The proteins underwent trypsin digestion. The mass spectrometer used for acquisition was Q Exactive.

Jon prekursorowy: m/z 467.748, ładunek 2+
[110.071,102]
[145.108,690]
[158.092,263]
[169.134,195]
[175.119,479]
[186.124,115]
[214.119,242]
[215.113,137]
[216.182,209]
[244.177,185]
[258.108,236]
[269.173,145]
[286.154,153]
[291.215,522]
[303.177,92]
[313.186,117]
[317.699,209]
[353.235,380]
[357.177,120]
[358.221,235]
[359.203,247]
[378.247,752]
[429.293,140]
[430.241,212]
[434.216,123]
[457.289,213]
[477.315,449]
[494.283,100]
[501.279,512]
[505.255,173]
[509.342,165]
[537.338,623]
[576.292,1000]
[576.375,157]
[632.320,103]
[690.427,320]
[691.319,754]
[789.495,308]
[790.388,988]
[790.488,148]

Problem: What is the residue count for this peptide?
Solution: Peptide length = 8 residues.

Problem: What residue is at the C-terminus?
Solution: Arginine, i.e. R.

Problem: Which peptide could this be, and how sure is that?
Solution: (itraq4)-VDAAMAGR [secure, 99%]

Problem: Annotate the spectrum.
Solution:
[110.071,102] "unknown"
[145.108,690] "whole tag"
[158.092,263] "y(1)-NH3"
[169.134,195] "unknown"
[175.119,479] "y(1)"
[186.124,115] "unknown"
[214.119,242] "unknown"
[215.113,137] "y(2)-NH3"
[216.182,209] "a(1)"
[244.177,185] "b(1)"
[258.108,236] "internal DAA"
[269.173,145] "unknown"
[286.154,153] "y(3)-NH3"
[291.215,522] "unknown"
[303.177,92] "y(3)"
[313.186,117] "unknown"
[317.699,209] "unknown"
[353.235,380] "unknown"
[357.177,120] "unknown"
[358.221,235] "unknown"
[359.203,247] "b(2)"
[378.247,752] "unknown"
[429.293,140] "unknown"
[430.241,212] "b(3)"
[434.216,123] "y(4)"
[457.289,213] "unknown"
[477.315,449] "unknown"
[494.283,100] "unknown"
[501.279,512] "b(4)"
[505.255,173] "y(5)"
[509.342,165] "unknown"
[537.338,623] "unknown"
[576.292,1000] "y(6)"
[576.375,157] "unknown"
[632.320,103] "b(5)"
[690.427,320] "unknown"
[691.319,754] "y(7)"
[789.495,308] "unknown"
[790.388,988] "unknown"
[790.488,148] "unknown"

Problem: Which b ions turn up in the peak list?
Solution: b1, b2, b3, b4 and b5.

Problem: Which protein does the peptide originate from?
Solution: Vitronectin (Vtn, P29788), residues 345 to 352.

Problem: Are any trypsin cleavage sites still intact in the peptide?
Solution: Zero missed sites.